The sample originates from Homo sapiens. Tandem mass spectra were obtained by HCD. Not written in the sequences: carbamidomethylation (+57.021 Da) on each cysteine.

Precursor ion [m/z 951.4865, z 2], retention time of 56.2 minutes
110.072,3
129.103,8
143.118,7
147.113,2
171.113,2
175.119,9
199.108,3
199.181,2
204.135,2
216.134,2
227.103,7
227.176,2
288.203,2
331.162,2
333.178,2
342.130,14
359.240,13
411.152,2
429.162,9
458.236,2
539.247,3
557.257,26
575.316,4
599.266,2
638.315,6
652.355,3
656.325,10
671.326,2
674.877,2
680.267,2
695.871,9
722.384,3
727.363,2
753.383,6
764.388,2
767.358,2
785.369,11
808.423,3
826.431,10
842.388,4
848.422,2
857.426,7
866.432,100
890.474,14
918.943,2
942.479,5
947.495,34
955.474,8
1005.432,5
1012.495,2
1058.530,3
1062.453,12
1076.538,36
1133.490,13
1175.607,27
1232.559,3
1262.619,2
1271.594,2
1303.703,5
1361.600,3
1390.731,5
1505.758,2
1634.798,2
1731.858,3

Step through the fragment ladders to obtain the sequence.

Precursor (2+) at m/z 951.4865: neutral mass 1900.958 Da.

Stepping through the y ions from the C-terminus, beginning from water plus a proton (19.018):
y1 175.119: +156.101 = R
y2 288.203: +113.084 = L/I
y3 359.240: +71.037 = A
y5 575.316: +216.076 = a mass that would fit D + T, or E + S
y6 722.384: +147.068 = F
y8 890.474: +168.090 = a mass that would fit A + P
y9 947.495: +57.021 = G
y10 1076.538: +129.043 = E
y11 1175.607: +99.069 = V
y12 1303.703: +128.096 = K
y13 1390.731: +87.028 = S
y14 1505.758: +115.027 = D
y15 1634.798: +129.040 = E
y16 1731.858: +97.060 = P
MH+ minus the last y ion: 170.11 = a mass that would fit A + V, or G + L/I

The b series goes from the N-terminus, and its starting value is a proton (1.007):
b2 171.113: +170.106 = a mass that would fit A + V, or G + L/I
b(n) 599.266: +428.153 = a stretch of undetermined residues
b(n) 727.363: +128.097 = K
b(n) 826.431: +99.068 = V
b(n) 955.474: +129.043 = E
b(n) 1012.495: +57.021 = G

From these steps alone: [gap 170.106]PEDSKVEG[gap 168.090]F[gap 216.076]ALR. Read L as L or I.

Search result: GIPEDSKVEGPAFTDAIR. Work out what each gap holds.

170.106 Da is GI, whose residues add up to 170.106.
168.090 Da is PA, whose residues add up to 168.090.
216.076 Da is TD, whose residues add up to 216.075.
Total: 1900.953 Da calculated, 1900.958 Da from the precursor.

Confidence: secure
Ions assigned: {"a2": 143.12, "b2": 171.11, "y1": 175.12, "internal-PE-CO": 199.11, "internal-SK": 216.13, "internal-PE": 227.10, "y2": 288.20, "internal-DSK": 331.16, "internal-PED": 342.13, "y3": 359.24, "internal-PEDS": 429.16, "internal-PEDSK": 557.26, "y5": 575.32, "b6": 599.27, "y12++": 652.36, "internal-PEDSKV": 656.33, "y13++": 695.87, "y6": 722.38, "b7": 727.36, "y14++": 753.38, "b8-H2O": 808.42, "b8": 826.43, "y16-H2O++": 857.43, "y16++": 866.43, "y8": 890.47, "precursor-H2O++": 942.48, "y9": 947.50, "b9": 955.47, "b10": 1012.50, "y10-H2O": 1058.53, "y10": 1076.54, "y11": 1175.61, "y12": 1303.70, "y13": 1390.73, "y14": 1505.76, "y15": 1634.80, "y16": 1731.86}